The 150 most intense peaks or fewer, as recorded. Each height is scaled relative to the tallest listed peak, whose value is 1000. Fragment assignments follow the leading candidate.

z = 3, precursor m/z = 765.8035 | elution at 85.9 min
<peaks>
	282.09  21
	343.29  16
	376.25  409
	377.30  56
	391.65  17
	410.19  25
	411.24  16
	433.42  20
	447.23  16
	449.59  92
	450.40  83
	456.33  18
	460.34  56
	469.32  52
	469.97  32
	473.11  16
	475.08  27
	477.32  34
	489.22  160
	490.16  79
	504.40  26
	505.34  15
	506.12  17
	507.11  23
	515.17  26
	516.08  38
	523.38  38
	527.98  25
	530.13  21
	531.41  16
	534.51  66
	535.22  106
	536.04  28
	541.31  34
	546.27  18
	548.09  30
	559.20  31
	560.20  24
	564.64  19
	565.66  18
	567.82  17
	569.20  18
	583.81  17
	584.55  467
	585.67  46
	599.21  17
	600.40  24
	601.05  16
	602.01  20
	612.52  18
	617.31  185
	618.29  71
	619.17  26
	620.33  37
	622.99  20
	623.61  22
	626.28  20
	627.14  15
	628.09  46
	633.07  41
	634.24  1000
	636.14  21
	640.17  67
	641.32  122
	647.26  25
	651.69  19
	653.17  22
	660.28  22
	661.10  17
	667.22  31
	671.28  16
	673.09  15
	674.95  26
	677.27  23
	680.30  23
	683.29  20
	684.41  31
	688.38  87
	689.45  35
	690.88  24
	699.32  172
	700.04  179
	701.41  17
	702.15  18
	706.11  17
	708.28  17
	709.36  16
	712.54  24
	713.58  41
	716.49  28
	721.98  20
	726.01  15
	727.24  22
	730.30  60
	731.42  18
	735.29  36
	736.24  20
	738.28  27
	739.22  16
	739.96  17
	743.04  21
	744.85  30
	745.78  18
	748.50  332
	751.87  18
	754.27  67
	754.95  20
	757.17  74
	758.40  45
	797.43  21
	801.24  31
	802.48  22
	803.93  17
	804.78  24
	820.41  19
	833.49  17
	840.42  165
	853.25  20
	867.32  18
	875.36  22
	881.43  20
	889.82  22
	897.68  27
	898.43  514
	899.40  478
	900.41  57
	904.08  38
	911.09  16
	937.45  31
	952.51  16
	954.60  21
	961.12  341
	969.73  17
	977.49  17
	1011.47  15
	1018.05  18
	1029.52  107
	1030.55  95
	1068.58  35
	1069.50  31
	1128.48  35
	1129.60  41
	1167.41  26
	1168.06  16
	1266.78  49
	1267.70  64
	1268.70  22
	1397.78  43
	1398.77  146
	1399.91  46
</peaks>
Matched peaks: y1 376.25; y2 489.22; y3 617.31; y4 688.38; y6 898.43; y6(2+) 449.59; y7 1029.52; b7 937.45; b8 1068.58; b8(2+) 535.22; b9(2+) 584.55; b10 1266.78; b10(2+) 634.24; b11 1397.78; b11(2+) 699.32; b14(2+) 840.42; y1 isotope 377.30; y3 isotope 618.29; y4 isotope 689.45
Assignment: [+229.1629]-LSPLPSLMVVMPLAQIK[+229.1629] (0.99)
Molecular formula: C101[13C]8H189N21[15N]2O25S2; Monoisotopic mass: 2294.3875 Da; Error: +0.5 ppm; Backbone bonds with an ion: 9 of 16; From protein: BCAS3 microtubule associated cell migration factor (BCAS3, Q9H6U6); Location: 517-533; Taxon: Homo sapiens; Observed mass: 2294.389 Da; Order not shown by the fragments: L1-L7, P12-L13

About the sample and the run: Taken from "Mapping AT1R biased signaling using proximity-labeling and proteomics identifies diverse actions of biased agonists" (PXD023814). Sample organism: Homo sapiens. Sample details: material: cells (streptavidin-enriched proximity-labeled proteins); genotype: doxycycline-inducible AT1R-APEX overexpression; extract: biotin-streptavidin enrichment; method: TMT multiplexed labeling, Orbitrap. Cleavage enzyme: trypsin. Acquired with CID fragmentation. Expect fragment mass errors of up to 0.5 m/z.